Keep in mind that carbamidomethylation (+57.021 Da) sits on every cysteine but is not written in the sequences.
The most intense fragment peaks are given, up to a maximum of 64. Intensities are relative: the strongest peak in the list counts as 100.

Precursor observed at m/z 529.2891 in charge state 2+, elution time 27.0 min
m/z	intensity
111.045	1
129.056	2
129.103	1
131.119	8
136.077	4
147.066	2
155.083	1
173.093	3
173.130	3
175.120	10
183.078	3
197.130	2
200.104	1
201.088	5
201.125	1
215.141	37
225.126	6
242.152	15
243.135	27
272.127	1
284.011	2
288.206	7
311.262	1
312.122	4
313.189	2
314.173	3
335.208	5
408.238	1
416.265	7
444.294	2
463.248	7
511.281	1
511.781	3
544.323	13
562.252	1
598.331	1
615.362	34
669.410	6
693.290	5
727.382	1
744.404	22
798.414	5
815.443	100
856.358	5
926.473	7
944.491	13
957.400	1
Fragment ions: 175.120 y1 +R; 288.206 y2 +L; 416.265 y3 +Q; 544.323 y4 +Q; 615.362 y5 +A; 744.404 y6 +E; 815.443 y7 +A; 944.491 y8 +Q(+0.98); 243.135 b2 +LQ(+0.98); 314.173 b3 +A; 598.331 y5-17; 727.382 y6-17; 798.414 y7-17; 926.473 y8-18; 225.126 b2-18; 215.141 a2; 173.093 int Q(+0.98)A-28; 200.104 int AQ; 201.088 int Q(+0.98)A; 242.152 int QL; 272.127 int AEA
Rank 1: LQ(+0.98)AEAQQLR - 99%
Elemental formula: C44H76N14O16
Theoretical neutral mass: 1056.5564 Da
Protein match: Hsp90 co-chaperone Cdc37 (CDC37, Q16543)
Residues: 84-92
Species: Homo sapiens
Residues whose order the peaks leave open: none

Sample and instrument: Taxonomy: Homo sapiens. The digestion used trypsin. These are HCD spectra.